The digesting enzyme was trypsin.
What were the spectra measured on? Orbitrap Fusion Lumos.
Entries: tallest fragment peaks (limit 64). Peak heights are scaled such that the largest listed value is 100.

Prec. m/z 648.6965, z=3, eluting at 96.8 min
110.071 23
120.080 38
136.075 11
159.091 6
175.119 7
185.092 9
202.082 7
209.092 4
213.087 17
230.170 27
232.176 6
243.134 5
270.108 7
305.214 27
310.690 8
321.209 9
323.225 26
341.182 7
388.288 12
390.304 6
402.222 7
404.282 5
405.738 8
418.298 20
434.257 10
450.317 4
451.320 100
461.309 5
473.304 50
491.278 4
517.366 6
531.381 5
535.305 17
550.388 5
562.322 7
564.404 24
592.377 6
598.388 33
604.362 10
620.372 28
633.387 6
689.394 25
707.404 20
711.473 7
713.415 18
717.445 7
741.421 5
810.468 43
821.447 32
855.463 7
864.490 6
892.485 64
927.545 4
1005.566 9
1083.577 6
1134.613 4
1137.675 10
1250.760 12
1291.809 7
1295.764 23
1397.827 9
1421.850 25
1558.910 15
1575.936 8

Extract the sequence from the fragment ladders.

The precursor appears at m/z 648.6965 with charge 3+; its neutral mass is 1943.068 Da.

Reading the y ions from the C-terminus, with water plus a proton (19.018) as the start:
y1 451.320: +432.302 = K(+304.21)
y2 598.388: +147.068 = F
y3 713.415: +115.027 = D
y4 810.468: +97.053 = P
How far from the last y ion to MH+? 1133.61 = an unread stretch

The b ions, taken from the N-terminus, build up from a proton (1.007):
b2 473.304: +472.297 = possibly A + P, after taking off the terminal +304.21 (order not shown)
b3 620.372: +147.068 = F
b4 707.404: +87.032 = S
b5 821.447: +114.043 = N
b6 892.485: +71.038 = A
b7 1005.566: +113.081 = L/I
b8 1134.613: +129.047 = E

What the steps support is <472.297>FSNALEPDFK(tmtpro); they leave the rest open. L is written for L/I.

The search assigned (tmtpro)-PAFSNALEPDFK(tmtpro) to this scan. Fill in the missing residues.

472.297 Da is (tmtpro)-PA, whose residues add up to 472.297.
Whole peptide: calculated 1943.065 Da, measured 1943.068.

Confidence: 99%
Fragment matches: 120.080 [immonium F] | 185.092 [internal-PD-CO] | 202.082 [internal-SN] | 213.087 [internal-PD] | 243.134 [internal-LE] | 305.214 [tag ion] | 405.738 [y4++] | 451.320 [y1] | 473.304 [b2] | 562.322 [y7++] | 592.377 [a3] | 598.388 [y2] | 620.372 [b3] | 689.394 [b4-H2O] | 707.404 [b4] | 713.415 [y3] | 810.468 [y4] | 821.447 [b5] | 864.490 [a6] | 892.485 [b6] | 1005.566 [b7] | 1134.613 [b8]